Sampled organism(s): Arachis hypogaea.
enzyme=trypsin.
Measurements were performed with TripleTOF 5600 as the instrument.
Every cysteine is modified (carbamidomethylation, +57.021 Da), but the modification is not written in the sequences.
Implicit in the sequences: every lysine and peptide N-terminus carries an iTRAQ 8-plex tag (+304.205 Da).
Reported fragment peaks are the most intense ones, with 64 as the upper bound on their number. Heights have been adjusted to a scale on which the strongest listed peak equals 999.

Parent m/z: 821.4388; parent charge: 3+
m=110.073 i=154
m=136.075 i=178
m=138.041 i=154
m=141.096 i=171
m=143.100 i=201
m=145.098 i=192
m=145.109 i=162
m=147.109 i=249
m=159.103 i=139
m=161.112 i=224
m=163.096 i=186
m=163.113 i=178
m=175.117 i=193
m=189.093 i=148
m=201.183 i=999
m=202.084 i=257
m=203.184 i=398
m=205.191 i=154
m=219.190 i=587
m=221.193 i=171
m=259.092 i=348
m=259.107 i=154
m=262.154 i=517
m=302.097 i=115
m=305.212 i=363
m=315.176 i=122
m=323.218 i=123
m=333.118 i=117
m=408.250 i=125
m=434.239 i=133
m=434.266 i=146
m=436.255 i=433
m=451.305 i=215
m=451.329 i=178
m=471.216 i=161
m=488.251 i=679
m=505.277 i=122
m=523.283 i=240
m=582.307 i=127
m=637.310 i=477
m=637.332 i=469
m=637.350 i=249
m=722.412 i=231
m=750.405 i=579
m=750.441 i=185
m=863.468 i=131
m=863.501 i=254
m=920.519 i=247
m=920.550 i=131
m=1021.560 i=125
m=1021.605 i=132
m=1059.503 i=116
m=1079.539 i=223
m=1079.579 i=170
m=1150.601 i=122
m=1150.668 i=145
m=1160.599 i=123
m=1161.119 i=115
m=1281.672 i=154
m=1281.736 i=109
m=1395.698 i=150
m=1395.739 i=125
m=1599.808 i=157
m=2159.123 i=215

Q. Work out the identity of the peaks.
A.
mz,ion
175.117,y1
262.154,y2
488.251,y4
920.550,y5
1021.605,y6
1281.672,y8
1395.739,y9
1599.808,y11
436.255,b1
523.283,b2
637.332,b3
750.405,b4
863.501,b5
920.519,b6
471.216,y4-17
505.277,b2-18
305.212,cleaved tag

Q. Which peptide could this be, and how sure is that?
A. MSNLIGFNMETKPESR
Match confidence: 0.99
Other candidates: -

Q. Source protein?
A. Eukaryotic translation initiation factor 3 subunit A (Ahy_B06g081995, A0A444YMJ1), residues 354 to 369.

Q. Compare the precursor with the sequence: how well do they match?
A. m/z (calc) = 821.4379; error = +1.1 ppm.

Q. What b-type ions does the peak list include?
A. b1, b2, b3, b4, b5 and b6.